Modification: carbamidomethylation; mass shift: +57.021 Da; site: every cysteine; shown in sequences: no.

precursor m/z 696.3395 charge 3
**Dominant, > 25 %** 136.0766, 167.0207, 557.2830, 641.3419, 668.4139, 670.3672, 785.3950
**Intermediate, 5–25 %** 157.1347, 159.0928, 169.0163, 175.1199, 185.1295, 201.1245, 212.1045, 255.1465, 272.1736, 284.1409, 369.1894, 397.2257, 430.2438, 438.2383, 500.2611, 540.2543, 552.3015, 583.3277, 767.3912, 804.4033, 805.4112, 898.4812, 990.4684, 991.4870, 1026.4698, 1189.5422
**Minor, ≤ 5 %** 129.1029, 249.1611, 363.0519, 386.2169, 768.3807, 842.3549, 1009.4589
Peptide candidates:
#1 LAVMHSQGSDYLDIGNNPR - 99%
Modifications: none
Elemental formula: C88H139N27O30S
Precursor mass error: +3.1 ppm
Matched intensity: 58%
Cleavages seen: 12 of 18
Measured neutral mass: 2085.997 Da
Residues whose order the peaks leave open: L1-A2, V3-H5, S6-Q7, G8-D10
Labelled peaks: immonium Y (136.0766), a2 (157.1347), y1 (175.1199), b2 (185.1295), internal NP (212.1045), y2-17 (255.1465), y2 (272.1736), y3-17 (369.1894), y3 (386.2169), b4-18 (397.2257), y4 (500.2611), y5-17 (540.2543), b5 (552.3015), y5 (557.2830), y6 (670.3672), b7 (767.3912), y7 (785.3950), y8 (898.4812), b10 (1026.4698), b11 (1189.5422)

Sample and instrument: Origin (species): Homo sapiens. How were the ions fragmented? By HCD.